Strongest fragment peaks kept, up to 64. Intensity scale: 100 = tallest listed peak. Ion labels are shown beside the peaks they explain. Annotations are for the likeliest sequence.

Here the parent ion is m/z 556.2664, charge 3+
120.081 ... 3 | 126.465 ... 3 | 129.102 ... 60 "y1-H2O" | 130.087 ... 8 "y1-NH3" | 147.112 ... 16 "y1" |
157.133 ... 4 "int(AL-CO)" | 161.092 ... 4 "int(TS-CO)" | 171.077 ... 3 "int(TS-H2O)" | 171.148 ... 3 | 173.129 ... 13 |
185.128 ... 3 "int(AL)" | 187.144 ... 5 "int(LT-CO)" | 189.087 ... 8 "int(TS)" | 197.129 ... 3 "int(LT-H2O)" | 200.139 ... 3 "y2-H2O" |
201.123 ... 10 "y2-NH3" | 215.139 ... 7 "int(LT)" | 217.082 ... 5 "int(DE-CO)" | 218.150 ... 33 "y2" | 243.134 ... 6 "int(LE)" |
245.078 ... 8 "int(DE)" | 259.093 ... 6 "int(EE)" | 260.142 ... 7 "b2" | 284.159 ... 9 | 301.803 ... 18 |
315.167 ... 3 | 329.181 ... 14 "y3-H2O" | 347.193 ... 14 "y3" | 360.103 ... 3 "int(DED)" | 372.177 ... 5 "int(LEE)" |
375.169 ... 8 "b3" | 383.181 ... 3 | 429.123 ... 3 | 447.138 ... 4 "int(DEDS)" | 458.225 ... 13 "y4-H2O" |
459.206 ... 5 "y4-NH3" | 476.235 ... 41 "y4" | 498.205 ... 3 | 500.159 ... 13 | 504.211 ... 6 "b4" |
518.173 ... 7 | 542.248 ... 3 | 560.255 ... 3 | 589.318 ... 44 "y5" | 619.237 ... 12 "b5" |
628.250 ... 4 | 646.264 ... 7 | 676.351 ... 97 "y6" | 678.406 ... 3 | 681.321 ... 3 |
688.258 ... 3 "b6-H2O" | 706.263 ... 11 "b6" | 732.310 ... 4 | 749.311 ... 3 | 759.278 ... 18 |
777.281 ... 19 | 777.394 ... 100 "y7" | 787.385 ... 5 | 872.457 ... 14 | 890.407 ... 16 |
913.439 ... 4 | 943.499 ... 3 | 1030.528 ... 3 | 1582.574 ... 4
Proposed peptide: MKDEDSALTSLEEAK
Conf.: 99%
Modified residues: none
Chemical formula: C68H115N17O29S
Monoisotopic mass: 1665.7767 Da
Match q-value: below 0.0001
Protein: peptidylprolyl isomerase (SMACR_06278, A0A8S9A301)
Protein positions: 325-339
Taxon: Sordaria macrospora
Residues whose order the peaks leave open: M1-K2, A7-L8

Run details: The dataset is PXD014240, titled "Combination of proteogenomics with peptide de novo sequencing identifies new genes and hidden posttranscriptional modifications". Sample origin: Sordaria macrospora. Sample details: strain: R19027 (wild type); genotype: wild type; genome: PRJNA391581; material: mycelium; time: 7 days; medium: BMM liquid medium; method: trypsin digestion, pH 8. Cleaved with trypsin.